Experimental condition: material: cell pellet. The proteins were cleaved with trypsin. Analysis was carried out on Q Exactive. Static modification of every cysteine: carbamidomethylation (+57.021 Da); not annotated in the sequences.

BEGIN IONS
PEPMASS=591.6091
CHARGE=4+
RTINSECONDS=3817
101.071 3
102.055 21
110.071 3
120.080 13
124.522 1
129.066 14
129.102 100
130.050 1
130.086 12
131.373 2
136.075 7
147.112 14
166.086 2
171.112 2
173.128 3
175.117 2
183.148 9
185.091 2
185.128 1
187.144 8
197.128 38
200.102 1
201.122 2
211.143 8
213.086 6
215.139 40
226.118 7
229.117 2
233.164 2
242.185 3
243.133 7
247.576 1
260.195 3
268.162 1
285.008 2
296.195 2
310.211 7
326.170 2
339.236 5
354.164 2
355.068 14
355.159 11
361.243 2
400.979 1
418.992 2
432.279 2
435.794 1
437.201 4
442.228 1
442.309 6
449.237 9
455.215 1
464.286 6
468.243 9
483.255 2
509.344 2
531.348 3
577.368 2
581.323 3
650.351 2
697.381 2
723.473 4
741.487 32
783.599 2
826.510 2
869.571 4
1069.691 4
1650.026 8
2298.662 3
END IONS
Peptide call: EIETIKPQELISIKPIVATIK
Reliability: 0.99
Mods: none | Formula: C109H191N25O32 | Monoisotopic mass: 2362.4087 Da | Intensity explained: 60% | Bonds covered: 10 of 20 | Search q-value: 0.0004 | Protein match: DNA-directed RNA polymerase subunit beta (rpoB, A0AA87NM94) | Observed mass: 2362.407 Da | Order not shown by the fragments: E1-I2, E3-K6, P7-I11, S12-I13, P15-I16
Labelled peaks:
101.071  immonium Q
102.055  a1
129.102  y1-H2O
130.086  y1-NH3
147.112  y1
215.139  a2
242.185  y2-H2O
243.133  b2
260.195  y2
310.211  internal PIV
339.236  internal IKP
354.164  b3-H2O
355.159  internal PQE
361.243  y3
432.279  y4
455.215  b4-H2O
468.243  internal PQEL
483.255  internal KPQE
531.348  y5
581.323  internal PQELI
697.381  b6-NH3
723.473  y7-H2O
741.487  y7
869.571  y8
1069.691  y10
1650.026  y15